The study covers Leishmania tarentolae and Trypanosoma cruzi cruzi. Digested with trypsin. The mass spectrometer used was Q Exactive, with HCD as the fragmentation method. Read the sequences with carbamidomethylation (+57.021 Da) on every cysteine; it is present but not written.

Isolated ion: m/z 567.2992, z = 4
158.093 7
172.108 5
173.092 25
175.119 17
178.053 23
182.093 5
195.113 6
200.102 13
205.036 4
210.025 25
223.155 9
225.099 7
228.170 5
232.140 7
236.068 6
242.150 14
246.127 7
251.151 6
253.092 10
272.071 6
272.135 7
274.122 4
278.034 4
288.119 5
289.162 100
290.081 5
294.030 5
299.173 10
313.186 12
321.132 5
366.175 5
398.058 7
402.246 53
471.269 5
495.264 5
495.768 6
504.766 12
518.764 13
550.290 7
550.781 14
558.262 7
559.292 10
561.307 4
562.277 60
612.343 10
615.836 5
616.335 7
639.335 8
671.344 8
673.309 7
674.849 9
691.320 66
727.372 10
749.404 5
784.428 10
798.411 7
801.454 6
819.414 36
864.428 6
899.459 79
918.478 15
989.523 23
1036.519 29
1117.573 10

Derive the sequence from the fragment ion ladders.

Precursor: m/z 567.2992; charge: 4+; neutral mass: 2265.168 Da.

y series, reading in from the C-terminus, initial value water plus a proton (19.018):
y1 175.119: +156.101 = R
y2 232.140: +57.021 = G
y3 289.162: +57.022 = G
y4 402.246: +113.084 = L/I
y5 562.277: +160.031 = C(+57.02)
y6 691.320: +129.043 = E
y7 819.414: +128.094 = K
y8 918.478: +99.064 = V
y9 989.523: +71.045 = A
y10 1117.573: +128.050 = Q
The gap from the last y ion to the whole peptide (MH+) is 1148.60, which corresponds to residues left unassigned

The b-ion series, read from the N-terminus, with a start of 1.007 (one proton):
b2 173.092: +172.085 = a gap that could be A + T
b3 288.119: +115.027 = D
b5 558.262: +270.143 = a gap that could be N + R
b6 671.344: +113.082 = L/I
b7 784.428: +113.084 = L/I
b8 899.459: +115.031 = D
b9 1036.519: +137.060 = H

Joining the ladders at b 1036.519 and y 1117.573: 113.09 = L/I

These steps get as far as [gap 172.085]D[gap 270.143]LLDHLQAVKECLGGR, leaving the gaps open. L = Leu or Ile.

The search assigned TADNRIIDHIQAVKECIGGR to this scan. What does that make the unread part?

172.085: TA, 172.085 by calculation
270.143: NR, 270.144 by calculation
The whole peptide comes to 2265.165 Da, against 2265.168 measured.

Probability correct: 99%
Peaks accounted for: y_1-NH3 = 158.093 | int. QA-CO = 172.108 | b_2 = 173.092 | y_1 = 175.119 | int. QA = 200.102 | int. HI-CO = 223.155 | int. DH-CO = 225.099 | int. VK = 228.170 | y_2 = 232.140 | int. IQ = 242.150 | int. CI-CO = 246.127 | int. HI = 251.151 | int. DH = 253.092 | int. EC-H2O = 272.071 | y_3-NH3 = 272.135 | int. CI = 274.122 | b_3 = 288.119 | y_3 = 289.162 | int. EC = 290.081 | int. QAV = 299.173 | int. IQA = 313.186 | int. IDH = 366.175 | y_4 = 402.246 | y_9++ = 495.264 | y_9++ isotope = 495.768 | b_9++ = 518.764 | y_10-H2O++ = 550.290 | y_10-NH3++ = 550.781 | b_5 = 558.262 | y_10++ = 559.292 | y_5 = 562.277 | y_11++ = 615.836 | y_11++ isotope = 616.335 | b_11++ = 639.335 | b_6 = 671.344 | y_6-H2O = 673.309 | b_12++ = 674.849 | y_6 = 691.320 | b_7 = 784.428 | y_7 = 819.414 | b_8 = 899.459 | y_8 = 918.478 | y_9 = 989.523 | b_9 = 1036.519 | y_10 = 1117.573